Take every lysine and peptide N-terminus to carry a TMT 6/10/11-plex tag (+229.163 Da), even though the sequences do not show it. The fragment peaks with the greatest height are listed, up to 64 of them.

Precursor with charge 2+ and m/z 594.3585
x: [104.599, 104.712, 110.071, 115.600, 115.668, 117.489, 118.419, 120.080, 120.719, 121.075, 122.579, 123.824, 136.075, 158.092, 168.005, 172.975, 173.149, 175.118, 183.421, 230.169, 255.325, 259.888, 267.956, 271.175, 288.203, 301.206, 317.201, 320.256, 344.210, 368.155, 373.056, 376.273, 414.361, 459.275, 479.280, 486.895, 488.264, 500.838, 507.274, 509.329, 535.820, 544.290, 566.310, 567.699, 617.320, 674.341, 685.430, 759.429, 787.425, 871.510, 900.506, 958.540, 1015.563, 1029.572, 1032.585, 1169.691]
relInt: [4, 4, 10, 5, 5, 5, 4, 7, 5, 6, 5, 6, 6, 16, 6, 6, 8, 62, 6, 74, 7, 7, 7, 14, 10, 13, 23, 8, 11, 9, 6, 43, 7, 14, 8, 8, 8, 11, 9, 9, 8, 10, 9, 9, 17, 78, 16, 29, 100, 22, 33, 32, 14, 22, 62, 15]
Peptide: SWNGLILR (0.99)
Mods: only the fixed ones
Calculated monoisotopic mass: 1186.7025 Da
Mass error: -0.1 ppm
Share of listed intensity explained: 52%
Precursor neutral mass: 1186.702 Da
Identified fragments: y1-NH3 at 158.092, y1 at 175.118, tag ion at 230.169, y2-NH3 at 271.175, y2 at 288.203, b1 at 317.201, b3 at 617.320, b4 at 674.341, y6 at 685.430, a5 at 759.429, b5 at 787.425, y7 at 871.510, b6 at 900.506

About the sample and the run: Biological source: Canis lupus familiaris. Sample conditions: strain: MDCK-II. Cleavage enzyme: trypsin. Spectra were acquired on Orbitrap Fusion Lumos.